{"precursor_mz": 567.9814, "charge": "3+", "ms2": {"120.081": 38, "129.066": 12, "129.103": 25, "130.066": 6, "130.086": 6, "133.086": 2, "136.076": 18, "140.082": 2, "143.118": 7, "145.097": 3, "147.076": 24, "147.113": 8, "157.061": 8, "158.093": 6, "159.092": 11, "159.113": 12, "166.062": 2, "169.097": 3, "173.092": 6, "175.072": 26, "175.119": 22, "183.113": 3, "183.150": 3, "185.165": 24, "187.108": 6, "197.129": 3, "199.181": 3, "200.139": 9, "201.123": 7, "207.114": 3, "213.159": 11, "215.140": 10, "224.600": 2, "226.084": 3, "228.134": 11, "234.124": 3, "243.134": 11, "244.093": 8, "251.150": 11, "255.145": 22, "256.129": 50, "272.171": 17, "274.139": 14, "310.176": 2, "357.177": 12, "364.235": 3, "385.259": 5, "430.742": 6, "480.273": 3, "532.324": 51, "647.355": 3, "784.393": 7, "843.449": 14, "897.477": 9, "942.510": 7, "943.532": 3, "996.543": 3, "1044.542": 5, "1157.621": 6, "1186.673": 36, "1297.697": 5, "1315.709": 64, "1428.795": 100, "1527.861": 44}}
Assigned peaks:
mz,ion
175.119,y1 +R
272.171,y2 +P
385.259,y3 +L
532.324,y4 +F
647.355,y5 +D
430.742,y7(2+) +GR
480.273,y8(2+) +V
1186.673,y10 +NI
1315.709,y11 +E
1428.795,y12 +L
1527.861,y13 +V
175.072,b2 +SS
274.139,b3 +V
158.093,y1-NH3
255.145,y2-NH3
843.449,y7-NH3
942.510,y8-NH3
1297.697,y11-H2O
157.061,b2-H2O
256.129,b3-H2O
147.076,a2
159.113,internal SV-CO
169.097,internal SV-H2O
185.165,internal VL-CO
187.108,internal SV
200.139,internal NI-CO
213.159,internal VL
215.140,internal LE-CO
226.084,internal EN-H2O
228.134,internal NI
243.134,internal LE
244.093,internal EN
357.177,internal LEN
120.081,imm. F
Top candidate: SSVLENIVGRDFLPR
Assignment confidence: 99%
Other contenders: none
Calculated mass: 1700.9210 Da
Precursor mass error: +0.8 ppm
Intensity explained: 79%
Cleavages seen: 11 of 14
Observed mass: 1700.922 Da
Order not shown by the fragments: N6-I7, G9-R10

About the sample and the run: The sample was sourced from Verticillium dahliae JR2. Conditions of this sample: strain: JR2; material: mycelium; medium: potato dextrose medium; time: 5 days growth; extract: GFP-Trap pull-down eluate. The peptides result from digestion with trypsin. The spectra were recorded on Q Exactive HF. These are deconvoluted peaks, so an ion of higher charge, the precursor included, can appear at its 1+ m/z.